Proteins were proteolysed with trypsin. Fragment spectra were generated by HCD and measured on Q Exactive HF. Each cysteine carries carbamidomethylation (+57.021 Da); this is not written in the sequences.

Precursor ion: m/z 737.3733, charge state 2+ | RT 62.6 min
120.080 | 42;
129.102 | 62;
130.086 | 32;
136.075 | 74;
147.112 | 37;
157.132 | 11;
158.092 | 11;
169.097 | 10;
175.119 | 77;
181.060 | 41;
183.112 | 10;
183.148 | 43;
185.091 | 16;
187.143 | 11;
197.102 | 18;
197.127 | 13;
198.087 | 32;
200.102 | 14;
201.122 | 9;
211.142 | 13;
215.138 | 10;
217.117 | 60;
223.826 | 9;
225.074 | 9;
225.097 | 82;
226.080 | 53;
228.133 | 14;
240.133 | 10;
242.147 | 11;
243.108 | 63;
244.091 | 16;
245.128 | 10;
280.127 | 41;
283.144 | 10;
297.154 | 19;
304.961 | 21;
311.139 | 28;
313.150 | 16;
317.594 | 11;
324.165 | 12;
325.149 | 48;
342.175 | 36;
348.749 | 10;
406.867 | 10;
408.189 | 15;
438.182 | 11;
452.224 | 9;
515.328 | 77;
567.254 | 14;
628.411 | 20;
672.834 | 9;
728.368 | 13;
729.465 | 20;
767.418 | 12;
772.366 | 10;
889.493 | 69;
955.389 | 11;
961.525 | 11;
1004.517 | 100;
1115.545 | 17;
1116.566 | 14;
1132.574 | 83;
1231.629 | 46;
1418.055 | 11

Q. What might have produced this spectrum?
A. QNVQDCTLGGLLR - very high

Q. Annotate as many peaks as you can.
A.
| m/z | ion |
|---|---|
| 175.119 | y1 |
| 515.328 | y5 |
| 628.411 | y6 |
| 729.465 | y7 |
| 889.493 | y8 |
| 1004.517 | y9 |
| 1132.574 | y10 |
| 1231.629 | y11 |
| 243.108 | b2 |
| 342.175 | b3 |
| 158.092 | y1-NH3 |
| 1115.545 | y10-NH3 |
| 225.097 | b2-H2O |
| 226.080 | b2-NH3 |
| 324.165 | b3-H2O |
| 325.149 | b3-NH3 |
| 452.224 | b4-H2O |
| 567.254 | b5-H2O |
| 728.368 | precursor-H2O^2+ |
| 187.143 | internal-TL-CO |
| 197.127 | internal-TL-H2O |
| 215.138 | internal-TL |
| 228.133 | internal-VQ |
| 244.091 | internal-QD |

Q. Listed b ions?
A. b2 and b3.

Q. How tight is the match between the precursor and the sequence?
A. The error is -5.8 ppm relative to the theoretical m/z of 737.3776.

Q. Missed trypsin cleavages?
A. No missed cleavages.